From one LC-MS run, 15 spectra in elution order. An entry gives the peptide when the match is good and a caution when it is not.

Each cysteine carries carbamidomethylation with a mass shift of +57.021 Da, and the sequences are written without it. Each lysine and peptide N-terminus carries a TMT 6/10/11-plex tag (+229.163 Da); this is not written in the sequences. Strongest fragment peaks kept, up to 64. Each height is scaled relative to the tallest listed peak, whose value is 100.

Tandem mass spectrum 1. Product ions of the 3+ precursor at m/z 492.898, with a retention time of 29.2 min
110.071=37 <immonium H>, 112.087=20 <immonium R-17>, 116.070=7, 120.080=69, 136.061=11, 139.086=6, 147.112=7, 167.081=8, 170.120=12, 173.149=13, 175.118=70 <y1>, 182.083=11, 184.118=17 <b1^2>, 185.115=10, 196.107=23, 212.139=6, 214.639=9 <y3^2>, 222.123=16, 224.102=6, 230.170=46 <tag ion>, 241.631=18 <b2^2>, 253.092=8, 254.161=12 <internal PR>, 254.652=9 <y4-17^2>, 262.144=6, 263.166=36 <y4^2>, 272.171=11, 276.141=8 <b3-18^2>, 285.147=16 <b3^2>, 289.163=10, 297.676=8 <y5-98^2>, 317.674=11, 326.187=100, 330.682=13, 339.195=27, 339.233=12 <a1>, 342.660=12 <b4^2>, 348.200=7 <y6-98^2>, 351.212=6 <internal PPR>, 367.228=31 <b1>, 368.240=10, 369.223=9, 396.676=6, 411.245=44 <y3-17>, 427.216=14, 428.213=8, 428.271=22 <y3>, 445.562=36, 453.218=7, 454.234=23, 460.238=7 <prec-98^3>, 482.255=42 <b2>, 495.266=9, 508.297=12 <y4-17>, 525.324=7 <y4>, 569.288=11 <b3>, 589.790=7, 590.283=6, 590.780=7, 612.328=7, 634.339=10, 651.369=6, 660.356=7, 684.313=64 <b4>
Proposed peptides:
1) HDSDTS[+79.9663]PPRR	high, 90%
2) HDSDT[+79.9663]SPPRR	very low, 5%
The peaks do not settle the modification site.

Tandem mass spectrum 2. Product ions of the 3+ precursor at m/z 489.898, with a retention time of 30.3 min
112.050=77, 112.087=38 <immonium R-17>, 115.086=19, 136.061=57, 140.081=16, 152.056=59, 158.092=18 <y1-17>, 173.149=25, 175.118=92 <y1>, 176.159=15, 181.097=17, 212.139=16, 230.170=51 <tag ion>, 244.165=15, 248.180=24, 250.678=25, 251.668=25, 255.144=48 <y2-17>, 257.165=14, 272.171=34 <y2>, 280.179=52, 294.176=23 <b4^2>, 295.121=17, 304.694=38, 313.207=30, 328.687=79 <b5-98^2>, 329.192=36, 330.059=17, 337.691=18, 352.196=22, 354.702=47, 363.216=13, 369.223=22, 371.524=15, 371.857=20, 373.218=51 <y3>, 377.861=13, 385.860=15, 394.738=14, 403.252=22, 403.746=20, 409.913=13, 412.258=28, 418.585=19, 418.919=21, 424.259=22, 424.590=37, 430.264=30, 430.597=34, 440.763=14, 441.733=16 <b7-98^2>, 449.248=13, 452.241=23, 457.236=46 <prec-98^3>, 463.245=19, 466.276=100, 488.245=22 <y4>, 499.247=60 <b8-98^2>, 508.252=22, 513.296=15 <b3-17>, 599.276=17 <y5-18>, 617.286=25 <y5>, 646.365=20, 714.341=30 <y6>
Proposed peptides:
1) RGSGS[+79.9663]PEDTPR	very high, 99%

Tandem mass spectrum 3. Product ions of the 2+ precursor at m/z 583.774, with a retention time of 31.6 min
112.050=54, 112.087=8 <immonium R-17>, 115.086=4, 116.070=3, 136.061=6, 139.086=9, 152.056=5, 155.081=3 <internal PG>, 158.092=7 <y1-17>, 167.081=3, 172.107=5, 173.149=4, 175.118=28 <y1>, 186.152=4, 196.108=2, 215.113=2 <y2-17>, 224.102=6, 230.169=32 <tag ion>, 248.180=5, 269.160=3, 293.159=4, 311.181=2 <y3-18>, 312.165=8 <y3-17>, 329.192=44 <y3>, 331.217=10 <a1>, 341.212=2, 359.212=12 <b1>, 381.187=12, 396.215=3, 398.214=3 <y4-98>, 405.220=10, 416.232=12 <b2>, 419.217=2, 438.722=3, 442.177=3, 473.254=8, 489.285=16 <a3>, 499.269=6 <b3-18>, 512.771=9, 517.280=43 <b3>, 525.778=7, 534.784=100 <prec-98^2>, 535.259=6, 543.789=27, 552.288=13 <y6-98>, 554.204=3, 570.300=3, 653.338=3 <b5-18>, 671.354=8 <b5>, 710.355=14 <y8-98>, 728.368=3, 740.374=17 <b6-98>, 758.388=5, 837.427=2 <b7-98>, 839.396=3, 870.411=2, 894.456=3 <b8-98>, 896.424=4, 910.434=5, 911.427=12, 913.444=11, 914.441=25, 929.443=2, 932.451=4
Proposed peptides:
1) EGTPGS[+79.9663]PGR	very high, 99%

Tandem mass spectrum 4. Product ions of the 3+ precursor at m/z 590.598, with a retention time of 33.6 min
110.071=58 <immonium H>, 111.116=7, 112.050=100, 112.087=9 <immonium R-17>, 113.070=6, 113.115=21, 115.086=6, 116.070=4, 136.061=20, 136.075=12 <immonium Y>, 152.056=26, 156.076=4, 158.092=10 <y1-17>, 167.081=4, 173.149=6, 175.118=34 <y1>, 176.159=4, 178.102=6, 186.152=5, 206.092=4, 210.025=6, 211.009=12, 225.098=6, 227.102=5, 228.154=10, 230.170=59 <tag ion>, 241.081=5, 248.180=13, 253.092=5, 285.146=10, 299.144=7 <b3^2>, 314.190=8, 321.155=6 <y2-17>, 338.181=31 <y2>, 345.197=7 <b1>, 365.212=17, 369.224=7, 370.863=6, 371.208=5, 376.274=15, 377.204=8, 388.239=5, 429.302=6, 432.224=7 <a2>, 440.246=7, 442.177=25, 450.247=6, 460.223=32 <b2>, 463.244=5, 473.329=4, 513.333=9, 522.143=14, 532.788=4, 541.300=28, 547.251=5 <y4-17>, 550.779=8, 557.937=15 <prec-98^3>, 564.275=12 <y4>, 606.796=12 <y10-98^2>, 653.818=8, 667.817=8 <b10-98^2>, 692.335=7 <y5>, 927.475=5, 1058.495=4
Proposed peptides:
1) DDHS[+79.9663]ASRQPEYR	low, 60%
2) DDHSAS[+79.9663]RQPEYR	very low, 35%
The peaks do not settle the modification site.

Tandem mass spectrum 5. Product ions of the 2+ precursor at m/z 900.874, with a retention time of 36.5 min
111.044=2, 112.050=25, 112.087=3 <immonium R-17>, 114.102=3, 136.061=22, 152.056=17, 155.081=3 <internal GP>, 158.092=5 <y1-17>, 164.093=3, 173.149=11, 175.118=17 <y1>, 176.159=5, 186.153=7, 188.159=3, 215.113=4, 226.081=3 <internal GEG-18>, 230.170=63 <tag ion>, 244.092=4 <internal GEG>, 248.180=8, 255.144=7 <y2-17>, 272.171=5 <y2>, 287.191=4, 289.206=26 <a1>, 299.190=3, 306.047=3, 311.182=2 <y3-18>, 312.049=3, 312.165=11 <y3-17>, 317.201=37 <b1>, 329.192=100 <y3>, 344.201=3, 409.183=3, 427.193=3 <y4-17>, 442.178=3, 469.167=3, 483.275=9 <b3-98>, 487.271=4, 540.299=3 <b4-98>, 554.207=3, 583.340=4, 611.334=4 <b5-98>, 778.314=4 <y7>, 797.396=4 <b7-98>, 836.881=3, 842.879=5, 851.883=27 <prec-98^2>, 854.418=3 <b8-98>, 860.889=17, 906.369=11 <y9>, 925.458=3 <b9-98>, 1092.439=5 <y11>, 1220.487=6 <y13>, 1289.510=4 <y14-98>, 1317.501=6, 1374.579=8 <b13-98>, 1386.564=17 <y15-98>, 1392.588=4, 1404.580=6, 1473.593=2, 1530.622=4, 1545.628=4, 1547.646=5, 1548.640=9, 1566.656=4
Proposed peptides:
1) SPS[+79.9663]GAGEGASCSDGPR	moderate, 80%
2) S[+79.9663]PSGAGEGASCSDGPR	very low, 20%
The peaks do not settle the modification site.

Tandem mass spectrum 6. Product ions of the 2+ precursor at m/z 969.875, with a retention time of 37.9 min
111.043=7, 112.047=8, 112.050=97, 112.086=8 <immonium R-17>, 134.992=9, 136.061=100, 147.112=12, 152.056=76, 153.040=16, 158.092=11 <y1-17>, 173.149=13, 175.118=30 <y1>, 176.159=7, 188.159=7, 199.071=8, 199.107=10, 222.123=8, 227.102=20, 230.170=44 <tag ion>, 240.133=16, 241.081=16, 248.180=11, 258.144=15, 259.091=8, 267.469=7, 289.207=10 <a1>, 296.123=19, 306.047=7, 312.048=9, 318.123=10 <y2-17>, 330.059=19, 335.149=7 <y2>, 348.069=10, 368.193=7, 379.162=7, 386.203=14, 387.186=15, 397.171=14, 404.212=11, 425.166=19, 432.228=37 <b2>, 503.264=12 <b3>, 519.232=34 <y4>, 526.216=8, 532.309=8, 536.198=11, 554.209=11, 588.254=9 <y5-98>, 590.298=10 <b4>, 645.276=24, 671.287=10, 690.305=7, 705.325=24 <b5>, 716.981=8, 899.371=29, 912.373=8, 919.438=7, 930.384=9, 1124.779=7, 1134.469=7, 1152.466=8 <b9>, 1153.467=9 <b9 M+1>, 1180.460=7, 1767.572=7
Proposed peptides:
1) SDASDMNSDTS[+79.9663]PSCR	high, 95%

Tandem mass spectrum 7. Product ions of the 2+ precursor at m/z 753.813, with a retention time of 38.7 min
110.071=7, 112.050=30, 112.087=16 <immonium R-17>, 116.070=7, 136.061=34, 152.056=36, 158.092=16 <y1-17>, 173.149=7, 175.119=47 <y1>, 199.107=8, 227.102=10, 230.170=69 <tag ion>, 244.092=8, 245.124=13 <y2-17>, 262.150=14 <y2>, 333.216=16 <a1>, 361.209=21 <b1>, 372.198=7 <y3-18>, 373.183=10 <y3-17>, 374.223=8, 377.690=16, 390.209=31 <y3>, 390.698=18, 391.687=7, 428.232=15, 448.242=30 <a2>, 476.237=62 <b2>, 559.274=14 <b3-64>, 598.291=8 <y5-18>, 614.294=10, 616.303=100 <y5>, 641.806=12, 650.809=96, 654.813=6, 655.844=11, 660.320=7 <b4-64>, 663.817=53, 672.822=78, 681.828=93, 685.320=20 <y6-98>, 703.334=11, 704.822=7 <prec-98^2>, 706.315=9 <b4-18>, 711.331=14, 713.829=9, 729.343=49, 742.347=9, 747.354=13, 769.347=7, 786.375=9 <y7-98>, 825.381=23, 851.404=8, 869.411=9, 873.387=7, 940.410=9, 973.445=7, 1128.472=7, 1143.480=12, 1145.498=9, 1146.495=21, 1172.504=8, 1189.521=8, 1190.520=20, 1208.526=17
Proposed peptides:
1) MDM[+15.9949]TS[+79.9663]PEQSR	low, 60%
2) MDM[+15.9949]T[+79.9663]SPEQSR	very low, 35%
The peaks do not settle the modification site.

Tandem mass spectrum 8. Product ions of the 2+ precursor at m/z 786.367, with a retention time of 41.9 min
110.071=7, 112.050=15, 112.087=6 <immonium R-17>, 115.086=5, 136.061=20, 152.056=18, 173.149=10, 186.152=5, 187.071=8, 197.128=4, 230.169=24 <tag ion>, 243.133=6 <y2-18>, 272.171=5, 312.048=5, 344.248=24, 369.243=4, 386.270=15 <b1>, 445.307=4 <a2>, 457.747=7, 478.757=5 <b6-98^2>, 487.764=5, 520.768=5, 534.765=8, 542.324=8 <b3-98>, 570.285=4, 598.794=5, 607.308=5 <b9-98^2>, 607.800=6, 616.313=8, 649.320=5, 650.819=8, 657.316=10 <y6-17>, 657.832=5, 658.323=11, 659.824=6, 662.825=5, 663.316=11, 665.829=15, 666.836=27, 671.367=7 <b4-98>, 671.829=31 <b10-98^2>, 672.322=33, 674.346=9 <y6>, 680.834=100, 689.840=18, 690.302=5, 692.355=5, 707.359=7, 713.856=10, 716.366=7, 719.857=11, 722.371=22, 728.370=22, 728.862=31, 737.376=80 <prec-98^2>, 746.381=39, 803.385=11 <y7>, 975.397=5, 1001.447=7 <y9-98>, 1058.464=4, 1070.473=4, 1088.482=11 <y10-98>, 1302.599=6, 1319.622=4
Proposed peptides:
1) RSS[+79.9663]EEREAGEI	moderate, 75%
2) RS[+79.9663]SEEREAGEI	very low, 20%
The peaks do not settle the modification site.

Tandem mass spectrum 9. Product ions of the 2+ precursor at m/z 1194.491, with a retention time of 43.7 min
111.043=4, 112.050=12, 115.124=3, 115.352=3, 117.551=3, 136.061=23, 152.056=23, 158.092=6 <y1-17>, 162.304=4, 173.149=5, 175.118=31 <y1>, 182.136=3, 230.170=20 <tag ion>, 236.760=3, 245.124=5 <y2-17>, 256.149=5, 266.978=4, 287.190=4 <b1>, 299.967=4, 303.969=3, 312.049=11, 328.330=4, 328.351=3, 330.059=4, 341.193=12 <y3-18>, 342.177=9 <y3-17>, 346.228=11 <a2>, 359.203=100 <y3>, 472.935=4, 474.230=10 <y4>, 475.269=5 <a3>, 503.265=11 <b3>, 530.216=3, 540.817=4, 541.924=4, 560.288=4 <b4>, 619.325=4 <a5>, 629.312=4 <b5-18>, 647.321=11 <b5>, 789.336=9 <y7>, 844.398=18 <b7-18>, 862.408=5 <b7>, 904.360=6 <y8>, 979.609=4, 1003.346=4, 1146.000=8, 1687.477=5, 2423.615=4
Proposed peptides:
1) GSEGSQSPGSS[+79.9663]VDDAEDDPSR	low, 45%
2) GSEGSQSPGS[+79.9663]SVDDAEDDPSR	low, 45%
3) GSEGSQS[+79.9663]PGSSVDDAEDDPSR	very low, 5%
The peaks do not settle the modification site.

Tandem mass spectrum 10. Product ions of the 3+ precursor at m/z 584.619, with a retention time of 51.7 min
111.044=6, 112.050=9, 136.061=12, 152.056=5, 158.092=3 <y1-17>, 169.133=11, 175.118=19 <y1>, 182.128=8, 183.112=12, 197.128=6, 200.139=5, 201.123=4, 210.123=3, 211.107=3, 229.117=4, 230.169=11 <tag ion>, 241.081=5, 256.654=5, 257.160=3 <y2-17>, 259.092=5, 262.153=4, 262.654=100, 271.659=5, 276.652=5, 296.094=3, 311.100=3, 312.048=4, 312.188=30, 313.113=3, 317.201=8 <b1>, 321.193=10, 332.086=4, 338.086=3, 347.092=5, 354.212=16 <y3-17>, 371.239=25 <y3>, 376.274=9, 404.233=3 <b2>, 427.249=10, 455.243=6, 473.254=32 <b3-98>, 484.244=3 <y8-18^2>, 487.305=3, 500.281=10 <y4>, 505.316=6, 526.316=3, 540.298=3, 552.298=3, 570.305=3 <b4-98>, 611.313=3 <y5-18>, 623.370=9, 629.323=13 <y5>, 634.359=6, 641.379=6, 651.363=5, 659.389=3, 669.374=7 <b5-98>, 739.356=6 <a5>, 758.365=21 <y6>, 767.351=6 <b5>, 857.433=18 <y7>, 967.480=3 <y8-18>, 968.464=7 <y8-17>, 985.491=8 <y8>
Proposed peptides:
1) SSS[+79.9663]PVQVEEEPVR	very high, 98%

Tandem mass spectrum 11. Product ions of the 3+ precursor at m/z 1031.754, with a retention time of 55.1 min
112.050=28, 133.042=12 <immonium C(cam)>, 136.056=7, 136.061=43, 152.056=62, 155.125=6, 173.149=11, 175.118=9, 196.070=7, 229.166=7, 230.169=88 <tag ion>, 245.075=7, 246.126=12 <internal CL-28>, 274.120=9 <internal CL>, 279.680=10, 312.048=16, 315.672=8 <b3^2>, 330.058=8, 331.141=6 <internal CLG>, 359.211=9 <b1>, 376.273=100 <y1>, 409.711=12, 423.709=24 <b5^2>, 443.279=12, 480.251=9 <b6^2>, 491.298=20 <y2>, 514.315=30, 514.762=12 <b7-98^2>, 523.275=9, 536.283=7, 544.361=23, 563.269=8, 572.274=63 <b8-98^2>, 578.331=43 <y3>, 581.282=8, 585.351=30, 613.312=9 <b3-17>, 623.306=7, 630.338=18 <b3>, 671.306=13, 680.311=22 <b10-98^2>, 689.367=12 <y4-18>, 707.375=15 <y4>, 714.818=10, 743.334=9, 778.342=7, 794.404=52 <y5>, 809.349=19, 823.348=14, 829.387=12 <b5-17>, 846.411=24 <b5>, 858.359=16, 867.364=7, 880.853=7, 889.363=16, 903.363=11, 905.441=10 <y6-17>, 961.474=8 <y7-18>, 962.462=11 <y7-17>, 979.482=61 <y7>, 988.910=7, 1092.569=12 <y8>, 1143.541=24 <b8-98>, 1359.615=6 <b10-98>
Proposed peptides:
1) ERDSELS[+79.9663]DTDS[+79.9663]GCCLGQSESDK	very high, 98%

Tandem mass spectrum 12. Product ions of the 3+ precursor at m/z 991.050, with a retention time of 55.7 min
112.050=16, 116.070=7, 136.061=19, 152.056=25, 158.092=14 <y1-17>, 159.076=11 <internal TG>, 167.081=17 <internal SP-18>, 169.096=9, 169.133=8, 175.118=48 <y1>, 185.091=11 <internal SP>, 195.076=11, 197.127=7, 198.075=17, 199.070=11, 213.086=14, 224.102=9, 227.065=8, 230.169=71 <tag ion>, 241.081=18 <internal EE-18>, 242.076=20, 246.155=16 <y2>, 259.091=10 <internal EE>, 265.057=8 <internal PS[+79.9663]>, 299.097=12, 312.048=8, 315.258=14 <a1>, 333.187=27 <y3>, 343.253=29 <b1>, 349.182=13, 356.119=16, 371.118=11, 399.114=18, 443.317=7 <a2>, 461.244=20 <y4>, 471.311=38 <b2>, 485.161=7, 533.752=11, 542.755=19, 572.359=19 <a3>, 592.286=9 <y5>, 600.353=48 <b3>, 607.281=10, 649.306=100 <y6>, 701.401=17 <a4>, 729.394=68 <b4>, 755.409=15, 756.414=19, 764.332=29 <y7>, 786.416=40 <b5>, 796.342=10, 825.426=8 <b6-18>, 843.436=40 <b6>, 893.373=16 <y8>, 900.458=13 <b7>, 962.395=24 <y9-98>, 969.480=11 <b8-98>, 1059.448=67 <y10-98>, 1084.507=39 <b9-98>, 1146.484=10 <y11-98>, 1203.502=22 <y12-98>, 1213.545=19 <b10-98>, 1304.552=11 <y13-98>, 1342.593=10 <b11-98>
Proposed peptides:
1) LQEEGGGS[+79.9663]DEEETGSPS[+79.9663]EDGMQSAR	very high, 98%

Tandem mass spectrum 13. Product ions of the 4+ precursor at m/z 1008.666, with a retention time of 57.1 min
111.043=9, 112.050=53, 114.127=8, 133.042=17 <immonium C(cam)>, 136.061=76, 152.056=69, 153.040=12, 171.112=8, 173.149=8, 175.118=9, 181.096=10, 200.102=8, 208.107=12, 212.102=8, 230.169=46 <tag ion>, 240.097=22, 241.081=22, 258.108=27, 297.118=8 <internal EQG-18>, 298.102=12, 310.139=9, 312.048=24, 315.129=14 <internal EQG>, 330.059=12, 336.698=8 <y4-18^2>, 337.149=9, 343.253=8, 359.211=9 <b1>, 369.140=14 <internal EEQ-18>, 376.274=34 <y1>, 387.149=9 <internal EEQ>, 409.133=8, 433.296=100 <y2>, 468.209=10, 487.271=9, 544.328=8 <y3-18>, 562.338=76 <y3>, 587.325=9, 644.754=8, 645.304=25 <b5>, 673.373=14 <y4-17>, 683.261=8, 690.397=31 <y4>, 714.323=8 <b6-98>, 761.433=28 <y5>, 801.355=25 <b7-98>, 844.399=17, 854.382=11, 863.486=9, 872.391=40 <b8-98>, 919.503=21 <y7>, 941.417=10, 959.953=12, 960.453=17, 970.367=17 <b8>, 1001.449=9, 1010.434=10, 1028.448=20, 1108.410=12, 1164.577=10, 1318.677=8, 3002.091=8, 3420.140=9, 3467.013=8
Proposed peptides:
1) EGGGDS[+79.9663]SASS[+79.9663]PTEEEQEQGEIGACSDEGTAQEGK	low, 50%
2) EGGGDSS[+79.9663]ASS[+79.9663]PTEEEQEQGEIGACSDEGTAQEGK	very low, 15%
3) EGGGDS[+79.9663]SAS[+79.9663]SPTEEEQEQGEIGACSDEGTAQEGK	very low, 10%
The peaks do not settle the modification site.

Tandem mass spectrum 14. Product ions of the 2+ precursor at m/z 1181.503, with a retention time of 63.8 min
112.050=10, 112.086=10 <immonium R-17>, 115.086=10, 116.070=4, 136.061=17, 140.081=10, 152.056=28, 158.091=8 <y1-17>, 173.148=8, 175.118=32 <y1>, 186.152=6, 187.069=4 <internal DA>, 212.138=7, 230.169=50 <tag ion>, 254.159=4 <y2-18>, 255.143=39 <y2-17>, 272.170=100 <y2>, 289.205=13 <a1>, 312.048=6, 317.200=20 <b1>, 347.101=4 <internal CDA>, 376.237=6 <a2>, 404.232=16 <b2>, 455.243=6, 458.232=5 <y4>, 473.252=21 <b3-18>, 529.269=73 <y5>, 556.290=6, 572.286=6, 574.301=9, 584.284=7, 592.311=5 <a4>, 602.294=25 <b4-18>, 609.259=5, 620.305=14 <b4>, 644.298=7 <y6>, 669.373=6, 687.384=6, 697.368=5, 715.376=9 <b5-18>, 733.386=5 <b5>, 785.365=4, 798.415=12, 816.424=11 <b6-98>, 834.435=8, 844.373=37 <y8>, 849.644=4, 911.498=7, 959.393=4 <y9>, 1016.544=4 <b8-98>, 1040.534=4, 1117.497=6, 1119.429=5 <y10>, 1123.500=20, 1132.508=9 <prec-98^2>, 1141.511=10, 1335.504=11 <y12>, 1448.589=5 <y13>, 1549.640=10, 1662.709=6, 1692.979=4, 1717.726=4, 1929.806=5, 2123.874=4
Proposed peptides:
1) SSSEIT[+79.9663]LSECDAEDAGEPR	moderate, 80%
2) SSS[+79.9663]EITLSECDAEDAGEPR	very low, 15%
The peaks do not settle the modification site.

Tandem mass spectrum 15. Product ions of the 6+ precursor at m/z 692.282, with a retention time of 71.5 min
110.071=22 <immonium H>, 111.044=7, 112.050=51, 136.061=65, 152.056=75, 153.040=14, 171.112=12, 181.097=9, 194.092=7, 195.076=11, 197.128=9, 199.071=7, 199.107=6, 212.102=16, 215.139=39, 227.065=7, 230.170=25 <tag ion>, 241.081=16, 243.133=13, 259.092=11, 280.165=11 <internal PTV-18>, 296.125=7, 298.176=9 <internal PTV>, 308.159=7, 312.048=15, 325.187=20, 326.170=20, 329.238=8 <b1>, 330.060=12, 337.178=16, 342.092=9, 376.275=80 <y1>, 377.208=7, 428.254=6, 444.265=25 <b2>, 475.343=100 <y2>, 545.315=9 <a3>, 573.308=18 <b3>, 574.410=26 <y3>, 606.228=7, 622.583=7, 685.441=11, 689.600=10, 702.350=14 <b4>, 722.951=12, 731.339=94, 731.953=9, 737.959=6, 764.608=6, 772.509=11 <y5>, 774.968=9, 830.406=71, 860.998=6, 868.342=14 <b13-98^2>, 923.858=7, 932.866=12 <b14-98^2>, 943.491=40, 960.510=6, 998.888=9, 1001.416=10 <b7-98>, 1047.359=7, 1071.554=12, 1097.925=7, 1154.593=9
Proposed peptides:
1) VDEEDS[+79.9663]DEESHHDEMS[+79.9663]EQEEELEDDPTVVK	moderate, 80%
2) VDEEDSDEES[+79.9663]HHDEMS[+79.9663]EQEEELEDDPTVVK	very low, 10%
The peaks do not settle the modification site.

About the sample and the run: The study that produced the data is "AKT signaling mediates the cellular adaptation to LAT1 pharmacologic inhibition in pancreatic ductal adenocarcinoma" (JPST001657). Sample source (organism): Homo sapiens. enzyme=trypsin. For these measurements the instrument was Q Exactive.